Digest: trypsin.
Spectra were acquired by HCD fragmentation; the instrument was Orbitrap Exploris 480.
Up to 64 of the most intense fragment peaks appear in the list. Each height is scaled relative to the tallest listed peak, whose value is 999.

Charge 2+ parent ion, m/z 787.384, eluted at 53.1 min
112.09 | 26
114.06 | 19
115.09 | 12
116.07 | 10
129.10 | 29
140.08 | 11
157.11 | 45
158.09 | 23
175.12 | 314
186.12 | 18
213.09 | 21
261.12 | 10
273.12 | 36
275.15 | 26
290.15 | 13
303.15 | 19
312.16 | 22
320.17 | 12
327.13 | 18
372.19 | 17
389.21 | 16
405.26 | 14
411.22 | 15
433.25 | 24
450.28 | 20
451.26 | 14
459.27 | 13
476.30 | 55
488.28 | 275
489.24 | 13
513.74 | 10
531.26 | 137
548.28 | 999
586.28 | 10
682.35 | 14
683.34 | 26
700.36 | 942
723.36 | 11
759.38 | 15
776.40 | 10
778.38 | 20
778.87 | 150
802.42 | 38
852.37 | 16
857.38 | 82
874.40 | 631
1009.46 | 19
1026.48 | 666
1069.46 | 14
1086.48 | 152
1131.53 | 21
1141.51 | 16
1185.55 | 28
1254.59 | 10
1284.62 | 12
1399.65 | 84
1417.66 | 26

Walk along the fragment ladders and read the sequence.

For the precursor at m/z 787.384 in charge state 2+, the neutral mass is 1572.753 Da.

Reading from the C-terminal end, the y series starts at water plus a proton (19.018):
y1 175.12: +156.10 = R
y2 290.15: +115.03 = D
y3 389.21: +99.06 = V
y4 488.28: +99.07 = V
y6 700.36: +212.08 = a gap, perhaps D + P
y? 1026.48: +326.12 = perhaps Y + Y
y? 1141.51: +115.03 = D
y? 1254.59: +113.08 = L/I
y? 1417.66: +163.07 = Y
Last y -> MH+ (whole peptide): 156.10 = R

b ladder, starting at 1.007 for a proton, read from the N-terminus:
b2 320.17: +319.16 = a gap, perhaps R + Y
b3 433.25: +113.08 = L/I
b4 548.28: +115.03 = D
b6 759.38: +211.10 = a gap, perhaps N + P
b7 874.40: +115.02 = D
b9 1086.48: +212.08 = a gap, perhaps D + P
b10 1185.55: +99.07 = V
b11 1284.62: +99.07 = V
b12 1399.65: +115.03 = D
Final b -> MH+ less water: 156.10 = R

Putting the steps together: RYLD[211.10 Da]D[212.08 Da]VVDR. This is not a full sequence. Each L may be isoleucine.

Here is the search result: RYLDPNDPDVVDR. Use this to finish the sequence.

PN weighs 211.096, for the gap of 211.10.
PD weighs 212.080, for the gap of 212.08.
The whole peptide comes to 1572.753 Da, against 1572.753 measured.

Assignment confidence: 99%
Marked peaks: 112.09 is imm(R-NH3); 157.11 is y1-H2O; 158.09 is y1-NH3; 175.12 is y1; 213.09 is internal-DP; 273.12 is y2-NH3; 290.15 is y2; 303.15 is b2-NH3; 312.16 is internal-PDV; 320.17 is b2; 327.13 is internal-DPN; 372.19 is y3-NH3; 389.21 is y3; 405.26 is a3; 411.22 is internal-PDVV; 433.25 is b3; 488.28 is y4; 489.24 is internal-YLDP; 513.74 is y9²⁺; 531.26 is b4-NH3; 548.28 is b4; 586.28 is y5-NH3; 682.35 is y6-H2O; 683.34 is y6-NH3; 700.36 is y6; 759.38 is b6; 778.38 is precursor-H2O²⁺; 778.87 is precursor-NH3²⁺; 857.38 is b7-NH3; 874.40 is b7; 1009.46 is y9-NH3; 1026.48 is y9; 1069.46 is b9-NH3; 1086.48 is b9; 1141.51 is y10; 1185.55 is b10; 1254.59 is y11; 1284.62 is b11; 1399.65 is b12; 1417.66 is y12